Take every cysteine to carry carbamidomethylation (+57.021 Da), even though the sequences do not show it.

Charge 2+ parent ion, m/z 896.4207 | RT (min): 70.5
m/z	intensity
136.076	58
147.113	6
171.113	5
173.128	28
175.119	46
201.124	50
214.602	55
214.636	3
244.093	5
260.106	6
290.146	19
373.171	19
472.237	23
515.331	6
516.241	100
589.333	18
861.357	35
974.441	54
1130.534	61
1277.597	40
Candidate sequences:
1. SLADQFGVIETDPQ(+0.98)DR (prob. 98%)
PTMs: deamidation on Q14 | Molecular formula: C76H118N20O30 | Calculated monoisotopic mass: 1790.8323 Da | Explained intensity: 69% | Cleavages seen: 8 of 15 | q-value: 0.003 | Measured neutral mass: 1790.827 Da | Order not shown by the fragments: S1-L2, A3-Q5, G7-V8, E10-D12, P13-Q14
Annotated peaks: y4 at 516.24; y10 at 1130.53; y8 at 974.44; b2 at 201.12; y1 at 175.12; y11 at 1277.60; y7 at 861.36; a2 at 173.13; y2 at 290.15; internal DQ at 244.09

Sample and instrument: The proteins had been digested by trypsin. For these measurements the instrument was Q Exactive.